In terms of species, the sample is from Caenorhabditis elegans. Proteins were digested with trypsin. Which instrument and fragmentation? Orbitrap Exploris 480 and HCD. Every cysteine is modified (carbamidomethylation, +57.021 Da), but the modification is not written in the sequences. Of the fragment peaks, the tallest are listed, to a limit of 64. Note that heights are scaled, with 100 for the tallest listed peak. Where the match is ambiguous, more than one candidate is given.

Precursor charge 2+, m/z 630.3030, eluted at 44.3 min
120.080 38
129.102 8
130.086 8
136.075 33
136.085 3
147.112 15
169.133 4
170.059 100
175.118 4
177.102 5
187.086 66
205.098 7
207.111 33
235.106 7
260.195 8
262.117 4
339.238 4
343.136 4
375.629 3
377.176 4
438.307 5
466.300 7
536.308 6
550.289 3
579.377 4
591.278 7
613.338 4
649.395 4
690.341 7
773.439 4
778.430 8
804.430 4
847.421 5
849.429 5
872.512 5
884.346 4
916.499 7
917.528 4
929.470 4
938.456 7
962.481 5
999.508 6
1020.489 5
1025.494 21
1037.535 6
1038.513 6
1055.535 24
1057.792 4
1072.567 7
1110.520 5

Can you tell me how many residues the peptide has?
10 amino acid residues.

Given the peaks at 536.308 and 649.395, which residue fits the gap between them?
A gap of 113.087 fits leucine or isoleucine (L/I), residue mass 113.084.

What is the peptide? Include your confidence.
1. AYSCEIELFK (98%)

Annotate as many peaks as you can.
120.080: immonium F; 129.102: y1-H2O; 130.086: y1-NH3; 136.075: immonium Y; 147.112: y1; 207.111: a2; 235.106: b2; 536.308: y4; 649.395: y5; 778.430: y6; 938.456: y7; 1025.494: y8

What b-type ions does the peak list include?
b2.

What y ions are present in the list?
y1, y4, y5, y6, y7 and y8.